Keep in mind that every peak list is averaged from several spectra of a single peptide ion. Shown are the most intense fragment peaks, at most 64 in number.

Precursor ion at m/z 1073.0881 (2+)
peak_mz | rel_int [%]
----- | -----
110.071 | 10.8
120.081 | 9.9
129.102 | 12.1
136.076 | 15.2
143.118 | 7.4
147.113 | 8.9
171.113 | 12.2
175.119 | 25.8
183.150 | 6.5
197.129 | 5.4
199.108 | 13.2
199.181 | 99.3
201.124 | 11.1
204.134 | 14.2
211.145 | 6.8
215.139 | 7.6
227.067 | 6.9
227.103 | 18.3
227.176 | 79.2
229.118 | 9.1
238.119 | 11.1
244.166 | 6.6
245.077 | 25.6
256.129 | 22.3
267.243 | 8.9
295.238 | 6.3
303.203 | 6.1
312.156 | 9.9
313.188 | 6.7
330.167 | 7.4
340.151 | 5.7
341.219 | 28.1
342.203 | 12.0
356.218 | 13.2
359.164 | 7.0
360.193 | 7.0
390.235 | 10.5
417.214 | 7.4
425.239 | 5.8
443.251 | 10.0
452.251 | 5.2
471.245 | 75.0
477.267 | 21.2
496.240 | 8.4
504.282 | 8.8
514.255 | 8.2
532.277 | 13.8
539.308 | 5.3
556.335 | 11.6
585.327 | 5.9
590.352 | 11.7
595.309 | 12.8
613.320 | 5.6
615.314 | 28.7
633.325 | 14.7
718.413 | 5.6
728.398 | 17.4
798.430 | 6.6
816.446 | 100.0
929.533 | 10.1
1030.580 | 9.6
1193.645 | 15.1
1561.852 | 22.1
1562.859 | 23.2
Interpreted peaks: 129.102 = y1-18, 136.076 = imm. Y, 143.118 = internal GI-28, 147.113 = y1, 171.113 = internal GI, 183.150 = internal IP-28, 197.129 = internal TI-18, 199.108 = internal PT, 199.181 = a2, 201.124 = internal IS, 204.134 = y2, 211.145 = internal IP, 215.139 = internal TI, 227.067 = internal ED-18, 227.103 = internal PE, 227.176 = b2, 229.118 = internal DI, 238.119 = internal PTG-18, 245.077 = internal ED, 256.129 = internal PTG, 303.203 = y3, 312.156 = internal EIS-18, 330.167 = internal EIS, 356.218 = b3, 390.235 = y4, 443.251 = a4, 471.245 = b4, 477.267 = y5, 514.255 = internal PEISS, 532.277 = internal PTGIY, 590.352 = y6, 613.320 = internal PEISSV, 633.325 = internal PTGIYT, 798.430 = y8-18, 816.446 = y8, 929.533 = y9, 1030.580 = y10, 1193.645 = y11, 1561.852 = y15, 1562.859 = y15 13C
Top candidate: LIEDIPTGIYTIPEISSVGK
Posterior probability: 99%
Modifications: none | Explained intensity: 75% | Protein match: Soluble pyridine nucleotide transhydrogenase (sthA, P27306) | Taxon: Escherichia coli

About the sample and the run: Organism of origin: Escherichia coli. Fragmentation by HCD.